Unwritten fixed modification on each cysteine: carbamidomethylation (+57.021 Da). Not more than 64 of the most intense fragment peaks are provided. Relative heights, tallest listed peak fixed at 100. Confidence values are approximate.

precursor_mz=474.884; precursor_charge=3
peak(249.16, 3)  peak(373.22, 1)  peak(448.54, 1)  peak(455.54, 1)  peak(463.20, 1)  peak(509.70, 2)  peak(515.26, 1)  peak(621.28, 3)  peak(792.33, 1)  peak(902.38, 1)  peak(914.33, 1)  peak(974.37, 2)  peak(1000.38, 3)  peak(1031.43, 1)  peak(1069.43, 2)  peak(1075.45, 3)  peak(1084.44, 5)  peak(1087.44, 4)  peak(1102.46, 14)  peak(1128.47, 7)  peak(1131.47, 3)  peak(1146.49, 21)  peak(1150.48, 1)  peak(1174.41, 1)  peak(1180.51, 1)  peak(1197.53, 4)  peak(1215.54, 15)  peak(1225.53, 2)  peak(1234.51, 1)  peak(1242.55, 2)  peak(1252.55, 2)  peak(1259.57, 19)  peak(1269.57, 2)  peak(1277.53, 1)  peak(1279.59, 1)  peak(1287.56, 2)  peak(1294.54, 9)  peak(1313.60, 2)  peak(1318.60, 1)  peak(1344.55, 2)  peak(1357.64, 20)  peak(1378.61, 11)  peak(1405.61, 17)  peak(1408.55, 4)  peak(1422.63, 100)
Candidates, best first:
1. YLAEFATGNDRK and a potassium ion in place of a proton (+37.956 Da), position not fixed by the fragments [doubtful]
Measured neutral mass: 1421.630 Da
What each peak is:
peak(249.16, 3) [a2]  peak(373.22, 1) [?]  peak(448.54, 1) [?]  peak(455.54, 1) [?]  peak(463.20, 1) [?]  peak(509.70, 2) [?]  peak(515.26, 1) [y4-NH3]  peak(621.28, 3) [y11-H2O++]  peak(792.33, 1) [?]  peak(902.38, 1) [?]  peak(914.33, 1) [?]  peak(974.37, 2) [?]  peak(1000.38, 3) [?]  peak(1031.43, 1) [?]  peak(1069.43, 2) [?]  peak(1075.45, 3) [y9]  peak(1084.44, 5) [?]  peak(1087.44, 4) [?]  peak(1102.46, 14) [?]  peak(1128.47, 7) [y10-H2O]  peak(1131.47, 3) [?]  peak(1146.49, 21) [y10]  peak(1150.48, 1) [?]  peak(1174.41, 1) [?]  peak(1180.51, 1) [?]  peak(1197.53, 4) [?]  peak(1215.54, 15) [?]  peak(1225.53, 2) [?]  peak(1234.51, 1) [?]  peak(1242.55, 2) [y11-NH3]  peak(1252.55, 2) [?]  peak(1259.57, 19) [y11]  peak(1269.57, 2) [?]  peak(1277.53, 1) [?]  peak(1279.59, 1) [?]  peak(1287.56, 2) [?]  peak(1294.54, 9) [?]  peak(1313.60, 2) [?]  peak(1318.60, 1) [?]  peak(1344.55, 2) [?]  peak(1357.64, 20) [?]  peak(1378.61, 11) [?]  peak(1405.61, 17) [?]  peak(1408.55, 4) [?]  peak(1422.63, 100) [precursor]

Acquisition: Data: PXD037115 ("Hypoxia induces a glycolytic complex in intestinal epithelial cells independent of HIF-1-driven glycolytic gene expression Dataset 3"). The specimen is from Homo sapiens. The sample: strain: Caco-2; material: cells. The peptides result from digestion with trypsin. The spectra were recorded on Q Exactive. Charge deconvolution was applied to those fragments whose charge was readable.